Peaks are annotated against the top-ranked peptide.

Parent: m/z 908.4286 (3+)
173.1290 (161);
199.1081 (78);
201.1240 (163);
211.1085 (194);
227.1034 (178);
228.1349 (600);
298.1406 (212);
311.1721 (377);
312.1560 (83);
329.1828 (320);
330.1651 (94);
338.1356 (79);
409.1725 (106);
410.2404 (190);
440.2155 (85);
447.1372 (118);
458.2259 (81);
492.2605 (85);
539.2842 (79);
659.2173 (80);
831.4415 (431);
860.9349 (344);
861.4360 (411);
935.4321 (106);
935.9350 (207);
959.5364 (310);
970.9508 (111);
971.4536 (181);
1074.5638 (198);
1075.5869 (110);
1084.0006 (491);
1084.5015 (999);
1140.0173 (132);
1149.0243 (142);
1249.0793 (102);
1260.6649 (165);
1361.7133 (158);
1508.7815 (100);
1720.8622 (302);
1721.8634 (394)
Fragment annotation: y19 2+ isotope = 1084.5015, b2 = 228.1349, y19 2+ = 1084.0006, y7 = 831.4415, y15 2+ isotope = 861.4360, y15 isotope = 1721.8634, b3-H2O = 311.1721, y15 2+ = 860.9349, b3 = 329.1828, y8 = 959.5364, y15 = 1720.8622, internal PEA = 298.1406, y16 2+ isotope = 935.9350, y9 = 1074.5638, b2-NH3 = 211.1085, b4-H2O = 410.2404, y17 2+ isotope = 971.4536, internal EP = 227.1034, y11 = 1260.6649, internal TV = 201.1240, internal TV-CO = 173.1290, y12 = 1361.7133, y20-NH3 2+ = 1140.0173, internal PEAC[Methylthio] = 447.1372, y17 2+ = 970.9508, y16 2+ = 935.4321, y13 = 1508.7815, internal TVE = 330.1651, y4 = 492.2605, b3-NH3 = 312.1560, internal QTVE = 458.2259, internal PEAC[Methylthio]PD = 659.2173, b5-H2O = 539.2842, internal EP-CO = 199.1081
Ranked matches:
1. VQTVEPEAC[Methylthio]PDFTSVDKPEIVMSR - 0.99
Calculated mass: 2722.2652 Da
Explained intensity: 93%
Cleavages seen: 13 of 23
Measured neutral mass: 2722.264 Da

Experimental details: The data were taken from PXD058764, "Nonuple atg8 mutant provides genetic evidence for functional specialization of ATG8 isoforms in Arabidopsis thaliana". The sample under study is from Arabidopsis thaliana. Conditions of this sample: strain: Col-0; material: seedlings, 7-day-old; extract: streptavidin pull-down of biotinylated proteins, on-bead trypsin digest. Proteins were proteolysed with trypsin. The mass spectrometer used was Orbitrap Exploris 480, with HCD as the fragmentation method.